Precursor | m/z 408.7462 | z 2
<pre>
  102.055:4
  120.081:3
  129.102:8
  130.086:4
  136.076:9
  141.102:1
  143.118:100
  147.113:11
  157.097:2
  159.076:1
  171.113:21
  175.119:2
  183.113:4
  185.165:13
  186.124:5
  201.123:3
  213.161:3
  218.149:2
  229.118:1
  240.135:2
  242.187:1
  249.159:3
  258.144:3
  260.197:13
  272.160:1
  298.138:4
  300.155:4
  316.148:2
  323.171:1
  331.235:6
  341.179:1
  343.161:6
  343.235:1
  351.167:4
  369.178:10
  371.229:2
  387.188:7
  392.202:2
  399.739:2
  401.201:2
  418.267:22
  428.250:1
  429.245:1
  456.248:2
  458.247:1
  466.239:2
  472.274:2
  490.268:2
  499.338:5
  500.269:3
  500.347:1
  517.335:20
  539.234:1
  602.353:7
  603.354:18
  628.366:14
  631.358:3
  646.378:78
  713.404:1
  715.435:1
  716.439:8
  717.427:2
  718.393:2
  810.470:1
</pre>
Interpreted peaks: imm E 102.055, y1-H2O 129.102, y1-NH3 130.086, a2 143.118, y1 147.113, int(SA) 159.076, b2 171.113, y4-NH3++ 201.123, int(EV) 229.118, int(VSA-H2O) 240.135, y2-H2O 242.187, int(VSA) 258.144, y2 260.197, a3 272.160, int(EVS-H2O) 298.138, b3 300.155, int(EVS) 316.148, y3 331.235, y7-H2O++ 371.229, int(EVSA) 387.188, p-H2O++ 399.739, y4 418.267, y5 517.335, y6-H2O 628.366, y6 646.378
Possible sequences:
1) GIEVSALK, probability 0.99
Modified residues: none
Mass error: +3.2 ppm
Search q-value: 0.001
From protein: DNA-directed RNA polymerase subunit beta' (rpoC, F0RA29)
Protein positions: 830-837
Taxon: Cellulophaga lytica
Order not fixed by the main ion series: G1-I2

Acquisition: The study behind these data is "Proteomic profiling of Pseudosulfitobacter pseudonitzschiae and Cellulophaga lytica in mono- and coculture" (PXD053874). The study covers Cellulophaga lytica and Pseudosulfitobacter pseudonitzschiae. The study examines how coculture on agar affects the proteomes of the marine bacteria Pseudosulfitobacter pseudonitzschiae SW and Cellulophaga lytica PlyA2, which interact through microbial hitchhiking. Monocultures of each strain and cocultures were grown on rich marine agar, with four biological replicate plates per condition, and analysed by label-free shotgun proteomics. The sample: material: cells from agar colonies; medium: RMAR agar (1.2% agar). Cleaved with trypsin. Instrument: Orbitrap Exploris 480, HCD.